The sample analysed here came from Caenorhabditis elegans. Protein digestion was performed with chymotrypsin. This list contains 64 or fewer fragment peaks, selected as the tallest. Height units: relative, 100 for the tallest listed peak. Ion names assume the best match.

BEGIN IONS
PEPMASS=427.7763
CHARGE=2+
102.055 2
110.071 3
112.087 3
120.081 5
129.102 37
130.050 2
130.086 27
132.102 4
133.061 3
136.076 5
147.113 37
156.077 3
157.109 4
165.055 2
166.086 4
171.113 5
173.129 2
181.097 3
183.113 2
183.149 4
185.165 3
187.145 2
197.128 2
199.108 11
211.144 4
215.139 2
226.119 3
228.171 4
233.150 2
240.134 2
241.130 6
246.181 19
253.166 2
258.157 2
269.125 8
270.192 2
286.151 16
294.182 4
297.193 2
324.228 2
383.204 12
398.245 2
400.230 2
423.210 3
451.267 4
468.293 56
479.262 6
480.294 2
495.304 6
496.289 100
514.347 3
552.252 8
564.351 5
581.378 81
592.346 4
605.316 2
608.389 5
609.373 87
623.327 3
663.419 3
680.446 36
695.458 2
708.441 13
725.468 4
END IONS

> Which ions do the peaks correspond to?
102.055: Imm-E; 112.087: Imm-R-NH3; 129.102: y1-H2O; 130.086: y1-NH3; 147.113: y1; 183.149: int. PI-CO; 211.144: int. PI; 228.171: y2-H2O; 240.134: b4-NH3^2; 246.181: y2; 258.157: a2; 269.125: b2-NH3; 286.151: b2; 324.228: int. PII; 383.204: b3; 468.293: a4; 479.262: b4-NH3; 496.289: b4; 581.378: a5; 592.346: b5-NH3; 609.373: b5; 680.446: a6; 708.441: b6

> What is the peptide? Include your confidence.
1. REPIIVK [confident]

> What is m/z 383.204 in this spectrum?
m/z 383.204, ion b3, the first 3 residues (REP), charge 1+.